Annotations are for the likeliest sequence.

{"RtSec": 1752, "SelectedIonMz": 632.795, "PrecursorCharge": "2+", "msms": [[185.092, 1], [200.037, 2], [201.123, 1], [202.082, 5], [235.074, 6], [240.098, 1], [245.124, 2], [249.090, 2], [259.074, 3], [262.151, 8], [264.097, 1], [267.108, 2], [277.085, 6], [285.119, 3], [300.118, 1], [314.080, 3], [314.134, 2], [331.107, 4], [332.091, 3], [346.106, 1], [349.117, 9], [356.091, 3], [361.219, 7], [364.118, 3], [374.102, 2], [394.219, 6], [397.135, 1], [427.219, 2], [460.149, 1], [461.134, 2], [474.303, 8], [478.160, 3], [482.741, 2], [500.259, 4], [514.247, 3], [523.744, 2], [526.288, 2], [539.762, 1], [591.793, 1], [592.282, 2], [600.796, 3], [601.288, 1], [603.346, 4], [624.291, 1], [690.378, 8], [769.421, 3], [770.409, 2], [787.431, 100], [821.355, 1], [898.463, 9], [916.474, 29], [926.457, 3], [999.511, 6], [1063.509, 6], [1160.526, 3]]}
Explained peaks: 262.151 (y2), 361.219 (y3), 474.303 (y4), 603.346 (y5), 690.378 (y6), 787.431 (y7), 394.219 (y7^2), 916.474 (y8), 1063.509 (y9), 202.082 (b2), 349.117 (b3), 478.160 (b4), 245.124 (y2-NH3), 769.421 (y7-H2O), 770.409 (y7-NH3), 898.463 (y8-H2O), 999.511 (y9-CH4SO), 523.744 (y9-NH3^2), 285.119 (b3-CH4SO), 331.107 (b3-H2O), 332.091 (b3-NH3), 460.149 (b4-H2O), 461.134 (b4-NH3), 600.796 (precursor-CH4SO^2), 185.092 (int(PS)), 235.074 (int(SM[Oxidation])), 249.090 (int(M[Oxidation]E-CO)), 259.074 (int(M[Oxidation]E-H2O)), 277.085 (int(M[Oxidation]E)), 314.134 (int(EPS)), 346.106 (int(SM[Oxidation]E-H2O)), 364.118 (int(SM[Oxidation]E)), 427.219 (int(PSEL)), 526.288 (int(PSELV))
Peptide candidates: {"NSM[Oxidation]EPSELVSR": 0.99}
Modifications: oxidation on M3
Explained intensity: 86%
Bond coverage: 8 of 10
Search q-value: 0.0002
Protein match: Flavinylation-associated cytochrome domain-containing protein (CT0275, Q8KFP7)
Protein positions: 261-271
Taxon: Chlorobaculum tepidum
Measured neutral mass: 1263.575 Da
Residues the ladder does not order: N1-S2, S10-R11

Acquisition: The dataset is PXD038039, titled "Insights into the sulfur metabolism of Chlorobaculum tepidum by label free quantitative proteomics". Organism of origin: Chlorobaculum tepidum TLS. Proteins were proteolysed with trypsin. Peptide fragmentation: HCD.